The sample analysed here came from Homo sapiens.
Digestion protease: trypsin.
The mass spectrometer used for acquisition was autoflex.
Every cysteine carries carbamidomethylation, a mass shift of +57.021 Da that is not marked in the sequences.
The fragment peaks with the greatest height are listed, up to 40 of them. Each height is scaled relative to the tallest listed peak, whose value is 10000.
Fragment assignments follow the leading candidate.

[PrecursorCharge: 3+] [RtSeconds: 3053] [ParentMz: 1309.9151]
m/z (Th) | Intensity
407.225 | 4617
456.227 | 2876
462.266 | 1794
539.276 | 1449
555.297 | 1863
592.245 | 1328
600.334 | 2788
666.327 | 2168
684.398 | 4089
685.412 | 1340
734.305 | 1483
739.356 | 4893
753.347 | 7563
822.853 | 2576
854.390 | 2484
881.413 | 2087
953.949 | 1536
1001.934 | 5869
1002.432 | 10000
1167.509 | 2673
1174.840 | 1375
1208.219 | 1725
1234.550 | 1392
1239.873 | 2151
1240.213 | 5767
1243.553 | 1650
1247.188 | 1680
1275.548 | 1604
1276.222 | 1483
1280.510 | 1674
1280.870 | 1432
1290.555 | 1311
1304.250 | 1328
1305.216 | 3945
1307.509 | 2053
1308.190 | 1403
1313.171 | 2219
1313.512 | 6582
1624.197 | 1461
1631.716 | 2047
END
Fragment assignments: 407.225: b4, 456.227: int(PVMQ), 666.327: b6, 739.356: y13^2, 753.347: y6, 822.853: y14^2, 854.390: y7, 881.413: b9, 1001.934: y18^2, 1002.432: y18^2 iso1, 1304.250: precursor-NH3^3, 1631.716: y32^2
ID: (pyro)-QVPVMQGTGMQGASIQGGSQPGGFS(ph)PGQNQVTPQDHEK, about even, 60%